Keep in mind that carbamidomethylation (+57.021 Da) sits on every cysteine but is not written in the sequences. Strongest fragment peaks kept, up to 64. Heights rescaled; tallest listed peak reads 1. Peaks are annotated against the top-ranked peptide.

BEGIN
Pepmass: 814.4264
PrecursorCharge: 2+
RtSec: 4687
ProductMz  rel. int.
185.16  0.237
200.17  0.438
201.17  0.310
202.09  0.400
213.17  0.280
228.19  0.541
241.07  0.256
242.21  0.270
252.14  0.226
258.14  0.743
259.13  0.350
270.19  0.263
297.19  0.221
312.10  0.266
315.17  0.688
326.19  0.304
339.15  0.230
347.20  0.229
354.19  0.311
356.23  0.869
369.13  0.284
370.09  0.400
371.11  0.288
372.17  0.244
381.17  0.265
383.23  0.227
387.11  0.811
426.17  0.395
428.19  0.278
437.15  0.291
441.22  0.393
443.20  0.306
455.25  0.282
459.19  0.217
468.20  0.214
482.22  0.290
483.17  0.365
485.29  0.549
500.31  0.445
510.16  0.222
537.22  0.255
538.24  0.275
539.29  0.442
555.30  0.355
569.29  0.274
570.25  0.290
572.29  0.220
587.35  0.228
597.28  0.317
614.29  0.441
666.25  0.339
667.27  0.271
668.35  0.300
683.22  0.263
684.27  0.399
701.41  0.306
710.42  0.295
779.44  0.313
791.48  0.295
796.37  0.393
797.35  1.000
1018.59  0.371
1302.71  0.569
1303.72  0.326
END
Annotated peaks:
mz,ion
185.16,a2+
213.17,b2+
326.19,b3+
347.20,y3+
383.23,b4+
510.16,y9++
572.29,y5-NH3+
791.48,y7+
1018.59,y9+
1302.71,y12+
1303.72,y12+ iso1
Peptide call: DPIGNINLAMEIAEK - 55%; or other - 45%
Measured neutral mass: 1626.838 Da

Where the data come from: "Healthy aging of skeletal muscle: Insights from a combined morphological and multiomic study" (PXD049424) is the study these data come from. In terms of species, the sample is from Homo sapiens. Experimental condition: material: skeletal muscle biopsy; clinical group: healthy (no neuromuscular disorder); extract: whole tissue protein lysate, tryptic digest. The proteins underwent trypsin digestion. Setup: Orbitrap Fusion Lumos, HCD. Low-resolution MS/MS; allow 0.5 m/z on fragment masses.